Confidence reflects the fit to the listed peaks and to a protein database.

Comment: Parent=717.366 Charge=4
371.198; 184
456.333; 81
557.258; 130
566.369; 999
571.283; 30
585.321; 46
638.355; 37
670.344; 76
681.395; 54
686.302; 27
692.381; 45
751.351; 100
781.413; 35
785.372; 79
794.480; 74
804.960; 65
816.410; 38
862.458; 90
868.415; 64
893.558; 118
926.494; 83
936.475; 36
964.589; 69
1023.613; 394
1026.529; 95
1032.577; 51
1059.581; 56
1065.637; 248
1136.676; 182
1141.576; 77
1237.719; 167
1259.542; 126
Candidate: VAAEADLDTEEDLEQTATAVLDPPKPK - 0.99
PTMs: none | Elemental formula: C123H200N30O48 | Calculated mass: 2865.4131 Da | Bonds covered: 14 of 26 | Termini: one end was not made by the enzyme | Order not fixed by the main ion series: V1-E4, A5-D6, T9-E10, E11-D12, L13-Q15, P23-K27
Peak identities:
y5: 566.369
y6: 681.395
y7: 794.480
y8: 893.558
y9: 964.589
y10: 1065.637
y11: 1136.676
y12: 1237.719
y17²⁺: 926.494
b4: 371.198
b6: 557.258
b7: 670.344
b8: 785.372
b12: 1259.542
b9-H2O: 868.415

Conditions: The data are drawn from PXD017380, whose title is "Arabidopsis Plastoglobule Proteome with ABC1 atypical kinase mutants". The sample was prepared from Arabidopsis thaliana. Proteins were digested with trypsin. Data were collected on Q Exactive.